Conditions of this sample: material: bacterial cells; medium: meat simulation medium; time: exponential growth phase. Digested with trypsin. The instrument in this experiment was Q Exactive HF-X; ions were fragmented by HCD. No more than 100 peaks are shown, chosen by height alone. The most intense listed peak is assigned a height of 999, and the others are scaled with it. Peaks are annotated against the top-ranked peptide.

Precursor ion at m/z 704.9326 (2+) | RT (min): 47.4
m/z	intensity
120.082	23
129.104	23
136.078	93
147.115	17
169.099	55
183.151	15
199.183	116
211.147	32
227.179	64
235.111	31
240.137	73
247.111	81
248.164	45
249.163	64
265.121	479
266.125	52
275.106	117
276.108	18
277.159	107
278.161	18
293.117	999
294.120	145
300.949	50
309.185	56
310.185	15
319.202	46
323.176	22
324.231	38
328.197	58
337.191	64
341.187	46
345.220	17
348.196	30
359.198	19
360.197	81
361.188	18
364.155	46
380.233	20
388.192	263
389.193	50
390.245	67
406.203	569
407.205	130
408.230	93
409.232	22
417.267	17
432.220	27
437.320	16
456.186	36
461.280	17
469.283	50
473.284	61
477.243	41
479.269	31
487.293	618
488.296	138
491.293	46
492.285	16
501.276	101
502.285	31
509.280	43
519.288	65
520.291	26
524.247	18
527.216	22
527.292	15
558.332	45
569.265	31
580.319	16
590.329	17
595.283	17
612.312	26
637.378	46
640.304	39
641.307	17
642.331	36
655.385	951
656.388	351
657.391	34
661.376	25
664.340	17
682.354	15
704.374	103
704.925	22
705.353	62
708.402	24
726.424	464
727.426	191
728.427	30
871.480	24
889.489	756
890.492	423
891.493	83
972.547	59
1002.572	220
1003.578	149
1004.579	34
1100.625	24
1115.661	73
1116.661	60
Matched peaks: 129.104 [y1-H2O] | 147.115 [y1] | 183.151 [a2] | 211.147 [b2] | 324.231 [b3] | 437.320 [b4] | 972.547 [y8]
Leading candidate: LPILPLTEQEKK (90%)
Mods: none | Calculated mass: 1407.8337 Da | Precursor mass error: +12.0 ppm | Matched intensity: 2% | From protein: 4-hydroxy-tetrahydrodipicolinate synthase (dapA, A0ABM9V1T7) | Taxon: Leuconostoc gasicomitatum | Precursor neutral mass: 1407.851 Da